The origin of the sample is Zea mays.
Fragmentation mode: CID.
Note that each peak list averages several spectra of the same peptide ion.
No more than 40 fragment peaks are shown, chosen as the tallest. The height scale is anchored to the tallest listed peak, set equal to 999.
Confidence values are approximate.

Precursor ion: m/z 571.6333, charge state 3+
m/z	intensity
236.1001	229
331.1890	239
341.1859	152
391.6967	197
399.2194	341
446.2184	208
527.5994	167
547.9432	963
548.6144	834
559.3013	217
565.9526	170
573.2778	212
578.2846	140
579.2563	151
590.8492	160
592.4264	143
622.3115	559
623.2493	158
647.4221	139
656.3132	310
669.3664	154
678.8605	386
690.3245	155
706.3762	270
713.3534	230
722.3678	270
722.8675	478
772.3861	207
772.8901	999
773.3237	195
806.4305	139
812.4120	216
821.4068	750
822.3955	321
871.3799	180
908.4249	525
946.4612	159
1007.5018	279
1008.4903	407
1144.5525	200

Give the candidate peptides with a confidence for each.
1. APTSIVHVSDFIDSPK	very high

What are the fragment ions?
{"446.2184": "y4", "559.3013": "y5", "908.4249": "y8", "1144.5525": "y10", "622.3115": "y11++", "722.3678": "y13++", "772.8901": "y14++", "547.9432": "y15+++", "706.3762": "b7", "1007.5018": "b10", "812.4120": "y15-H2O++", "565.9526": "precursor-NH3+++", "399.2194": "int. PTSI"}